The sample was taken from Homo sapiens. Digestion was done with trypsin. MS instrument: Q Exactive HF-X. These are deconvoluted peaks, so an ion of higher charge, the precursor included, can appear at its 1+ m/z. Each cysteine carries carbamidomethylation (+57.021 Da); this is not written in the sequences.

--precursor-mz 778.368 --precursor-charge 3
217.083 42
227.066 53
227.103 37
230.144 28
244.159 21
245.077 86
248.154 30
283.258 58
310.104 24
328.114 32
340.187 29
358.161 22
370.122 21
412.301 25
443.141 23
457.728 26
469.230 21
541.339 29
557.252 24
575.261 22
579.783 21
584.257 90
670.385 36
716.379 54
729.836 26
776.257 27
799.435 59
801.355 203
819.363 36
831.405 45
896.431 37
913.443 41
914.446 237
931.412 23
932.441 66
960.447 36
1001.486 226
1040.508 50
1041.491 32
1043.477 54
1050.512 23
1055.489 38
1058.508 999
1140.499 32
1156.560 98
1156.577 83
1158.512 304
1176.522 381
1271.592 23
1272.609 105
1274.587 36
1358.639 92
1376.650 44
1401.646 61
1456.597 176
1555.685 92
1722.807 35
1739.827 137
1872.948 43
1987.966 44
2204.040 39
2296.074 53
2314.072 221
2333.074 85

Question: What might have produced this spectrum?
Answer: ESEDK[Label:2H(4)]PEIEDVGSDEEEEK[Label:2H(4)]K[Label:2H(4)]
Conf.: high

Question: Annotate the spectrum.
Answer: 283.258 [y2+ +K[Label:2H(4)]K[Label:2H(4)]], 412.301 [y3+ +E], 541.339 [y4+ +E], 670.385 [y5+ +E], 799.435 [y6+ +E], 914.446 [y7+ +D], 457.728 [y7++], 1001.486 [y8+ +S], 1058.508 [y9+ +G], 1272.609 [y11+ +DV], 1401.646 [y12+ +E], 1872.948 [y16+], 1987.966 [y17+ +D], 2204.040 [y19+ +SE], 217.083 [b2+ +ES], 819.363 [b7+], 932.441 [b8+ +I], 1176.522 [b10+ +ED], 896.431 [y7-H2O+], 1040.508 [y9-H2O+], 1041.491 [y9-NH3+], 1722.807 [y15-H2O+], 1050.512 [y18-NH3++], 328.114 [b3-H2O+], 443.141 [b4-H2O+], 575.261 [b5-H2O+], 801.355 [b7-H2O+], 1043.477 [b9-H2O+], 1158.512 [b10-H2O+], 2333.074 [p+], 227.066 [internal ED-H2O], 227.103 [internal PE], 245.077 [internal ED], 248.154 [internal DK[Label:2H(4)]], 340.187 [internal PEI], 358.161 [internal IED], 469.230 [internal PEIE], 584.257 [internal PEIED]

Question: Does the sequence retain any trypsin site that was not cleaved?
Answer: No missed sites.

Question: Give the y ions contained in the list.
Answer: y2, y3, y4, y5, y6, y7, y8, y9, y11, y12, y16, y17 and y19.